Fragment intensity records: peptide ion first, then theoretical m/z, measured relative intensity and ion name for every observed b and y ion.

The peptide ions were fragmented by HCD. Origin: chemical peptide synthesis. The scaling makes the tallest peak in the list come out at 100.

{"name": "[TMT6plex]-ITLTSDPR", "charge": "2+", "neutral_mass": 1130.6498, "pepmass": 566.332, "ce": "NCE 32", "peakList": [[860.49, 70, "b6"], [745.47, 1, "b5"], [658.43, 2, "b4"], [557.39, 3, "b3"], [444.30, 3, "b2"], [343.25, 5, "b1"], [272.17, 100, "y2"], [175.12, 5, "y1"]]}

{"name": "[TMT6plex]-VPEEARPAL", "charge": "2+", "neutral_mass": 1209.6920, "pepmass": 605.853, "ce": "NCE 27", "peakList": [[882.47, 80, "y8"], [684.38, 20, "b4"], [527.33, 40, "y5"], [456.26, 40, "b6++"], [329.24, 100, "b1"]]}

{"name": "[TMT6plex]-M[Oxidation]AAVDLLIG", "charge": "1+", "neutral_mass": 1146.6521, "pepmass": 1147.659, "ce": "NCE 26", "peakList": [[1072.63, 86, "b8"], [959.54, 100, "b7"], [846.46, 54, "b6"], [733.38, 49, "b5"], [618.35, 24, "b4"], [519.28, 13, "b3"], [448.24, 6, "b2"], [377.21, 6, "b1"]]}

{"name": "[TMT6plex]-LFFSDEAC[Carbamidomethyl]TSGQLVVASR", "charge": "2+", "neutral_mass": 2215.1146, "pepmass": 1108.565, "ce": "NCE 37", "peakList": [[1873.87, 4, "y17"], [1726.81, 7, "y16"], [1579.74, 5, "y15"], [1492.71, 4, "y14"], [1377.68, 24, "y13"], [1300.61, 3, "b9"], [1248.64, 18, "y12"], [1199.56, 10, "b8"], [1177.60, 12, "y11"], [1039.53, 21, "b7"], [1017.57, 11, "y10"], [968.49, 22, "b6"], [916.52, 19, "y9"], [839.45, 45, "b5"], [829.49, 12, "y8"], [772.47, 5, "y7"], [724.42, 9, "b4"], [644.41, 6, "y6"], [637.39, 30, "b3"], [531.32, 7, "y5"], [490.32, 64, "b2"], [432.26, 14, "y4"], [343.25, 100, "b1"], [333.19, 13, "y3"], [262.15, 8, "y2"], [175.12, 26, "y1"]]}

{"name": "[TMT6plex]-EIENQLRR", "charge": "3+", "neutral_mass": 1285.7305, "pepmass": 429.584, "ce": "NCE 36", "peakList": [[956.53, 6, "b6"], [928.53, 2, "y7"], [843.44, 11, "b5"], [815.45, 7, "y6"], [715.38, 21, "b4"], [686.41, 3, "y5"], [601.34, 55, "b3"], [572.36, 2, "y4"], [556.82, 17, "b7++"], [472.30, 86, "b2"], [464.77, 35, "y7++"], [444.30, 23, "y3"], [408.23, 7, "y6++"], [359.21, 100, "b1"], [343.71, 45, "y5++"], [331.22, 20, "y2"], [286.68, 5, "y4++"], [222.66, 11, "y3++"], [175.12, 90, "y1"], [166.11, 2, "y2++"]]}

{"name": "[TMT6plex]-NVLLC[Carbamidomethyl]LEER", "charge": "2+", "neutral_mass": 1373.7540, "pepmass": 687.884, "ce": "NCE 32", "peakList": [[1200.65, 24, "b8"], [1071.61, 54, "b7"], [1031.56, 26, "y8"], [942.56, 24, "b6"], [932.49, 37, "y7"], [829.48, 41, "b5"], [819.40, 25, "y6"], [706.32, 15, "y5"], [669.45, 53, "b4"], [556.37, 47, "b3"], [546.29, 6, "y4"], [443.28, 42, "b2"], [433.20, 4, "y3"], [344.21, 42, "b1"], [304.16, 100, "y2"], [175.12, 66, "y1"]]}

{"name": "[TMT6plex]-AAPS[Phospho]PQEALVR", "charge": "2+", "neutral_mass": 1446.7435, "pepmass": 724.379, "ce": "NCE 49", "peakList": [[812.46, 11, "y7"], [715.41, 2, "y6"], [636.30, 2, "b4"], [587.35, 5, "y5"], [469.30, 4, "b3"], [458.31, 22, "y4"], [387.27, 6, "y3"], [372.24, 74, "b2"], [301.21, 100, "b1"], [274.19, 9, "y2"], [175.12, 60, "y1"]]}

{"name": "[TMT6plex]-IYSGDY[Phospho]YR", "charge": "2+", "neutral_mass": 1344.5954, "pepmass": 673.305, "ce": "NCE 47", "peakList": [[1008.43, 2, "b6"], [1003.36, 6, "y7"], [840.29, 7, "y6"], [765.40, 64, "b5"], [753.26, 9, "y5"], [696.24, 3, "y4"], [650.37, 11, "b4"], [593.35, 10, "b3"], [581.21, 48, "y3"], [506.32, 25, "b2"], [343.25, 60, "b1"], [338.18, 17, "y2"], [175.12, 100, "y1"]]}